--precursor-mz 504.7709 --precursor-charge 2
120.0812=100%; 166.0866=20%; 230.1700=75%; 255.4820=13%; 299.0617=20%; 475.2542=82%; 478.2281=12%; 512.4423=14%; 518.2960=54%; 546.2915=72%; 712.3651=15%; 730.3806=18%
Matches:
1. [TMT6plex]-MNAPSLF | high
PTMs: a TMT 6/10/11-plex tag on the N-terminus
Elemental formula: C43[13C]4H74N9[15N]O12S
Monoisotopic mass: 1007.5313 Da
Bonds covered: 4 of 6
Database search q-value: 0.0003
Species: Danio rerio
Neutral mass: 1007.527 Da
Specificity: one end was not made by the enzyme
Peak assignments: immonium F = 120.08 | y1 = 166.09 | whole tag = 230.17 | b2 = 475.25 | a3 = 518.30 | b3 = 546.29 | b5-H2O = 712.37 | b5 = 730.38

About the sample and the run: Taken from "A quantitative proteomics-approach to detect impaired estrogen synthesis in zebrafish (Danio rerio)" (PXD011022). The sample was sourced from Danio rerio. The sample: material: liver; time: 21 days exposure. The protease here was trypsin. Which instrument? Q Exactive.